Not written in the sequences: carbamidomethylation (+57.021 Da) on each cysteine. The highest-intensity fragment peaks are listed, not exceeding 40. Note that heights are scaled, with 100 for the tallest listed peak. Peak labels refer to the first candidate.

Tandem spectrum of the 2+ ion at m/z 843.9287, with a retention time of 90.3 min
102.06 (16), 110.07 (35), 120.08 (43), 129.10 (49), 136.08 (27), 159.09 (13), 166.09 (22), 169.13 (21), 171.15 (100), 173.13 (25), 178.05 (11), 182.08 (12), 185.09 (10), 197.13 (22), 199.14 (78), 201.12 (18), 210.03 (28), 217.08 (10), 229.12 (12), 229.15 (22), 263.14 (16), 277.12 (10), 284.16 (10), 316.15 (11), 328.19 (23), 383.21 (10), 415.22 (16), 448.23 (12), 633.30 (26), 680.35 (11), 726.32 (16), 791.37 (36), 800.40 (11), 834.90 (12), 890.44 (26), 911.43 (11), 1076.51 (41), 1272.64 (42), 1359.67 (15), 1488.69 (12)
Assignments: {"166.09": "y1 +F", "633.30": "y5", "791.37": "y7 +SA", "890.44": "y8 +V", "1076.51": "y9 +W", "1272.64": "y11 +PV", "1359.67": "y12 +S", "199.14": "b2 +VV", "328.19": "b3 +E", "415.22": "b4 +S", "277.12": "y2-NH3", "171.15": "a2", "169.13": "PV-CO internal", "185.09": "SP internal", "197.13": "PV internal", "201.12": "VE-CO internal", "217.08": "ES internal", "229.12": "VE internal", "284.16": "SPV internal", "316.15": "VES internal", "383.21": "PVW internal", "102.06": "immonium E", "110.07": "immonium H", "120.08": "immonium F", "159.09": "immonium W"}
Match: VVESPVWVSAHTTQF (99%)
Mods: none; Molecular formula: C78H115N19O23; Precursor mass error: +0.9 ppm; Intensity explained: 71%; Source protein: Galactocerebrosidase (GALC, P54803); Protein's organism: Homo sapiens; Observed mass: 1685.843 Da

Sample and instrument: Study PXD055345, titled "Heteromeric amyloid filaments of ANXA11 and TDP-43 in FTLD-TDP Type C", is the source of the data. The analysed material came from Homo sapiens. Experimental condition: material: prefrontal cortex, sarkosyl-insoluble filament extract; clinical group: FTLD-TDP type C; extract: sarkosyl-insoluble, chymotrypsin digest; fraction: 1. The protease used was chymotrypsin. Mass spectrometer: Q Exactive Plus. Fragmentation method: HCD.